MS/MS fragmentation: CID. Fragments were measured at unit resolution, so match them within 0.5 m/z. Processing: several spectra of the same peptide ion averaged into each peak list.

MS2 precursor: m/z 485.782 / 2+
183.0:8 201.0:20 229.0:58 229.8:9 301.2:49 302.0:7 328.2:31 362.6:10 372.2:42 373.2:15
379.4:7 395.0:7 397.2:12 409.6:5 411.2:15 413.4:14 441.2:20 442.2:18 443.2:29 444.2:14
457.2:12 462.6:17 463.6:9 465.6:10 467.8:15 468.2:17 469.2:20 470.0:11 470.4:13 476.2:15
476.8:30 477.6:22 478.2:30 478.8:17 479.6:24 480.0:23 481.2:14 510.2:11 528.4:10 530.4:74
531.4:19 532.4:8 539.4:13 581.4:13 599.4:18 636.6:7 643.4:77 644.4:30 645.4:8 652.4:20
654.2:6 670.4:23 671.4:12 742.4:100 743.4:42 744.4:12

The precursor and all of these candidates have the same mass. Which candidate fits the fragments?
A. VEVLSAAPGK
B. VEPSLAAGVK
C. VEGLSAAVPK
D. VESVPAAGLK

A, which is VEVLSAAPGK. Tally of matched b and y ions: 12 for A, 5 for B, 3 for C and 6 for D.

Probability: 0.99
Assignments: 301.2 y3 | 372.2 y4 | 443.2 y5 | 530.4 y6 | 643.4 y7 | 742.4 y8 | 229.0 b2 | 328.2 b3 | 441.2 b4 | 528.4 b5 | 599.4 b6 | 670.4 b7 | 581.4 b6-H2O | 652.4 b7-H2O | 476.8 p-H2O^2+ | 373.2 y4 isotope | 531.4 y6 isotope | 644.4 y7 isotope | 671.4 b7 isotope | 743.4 y8 isotope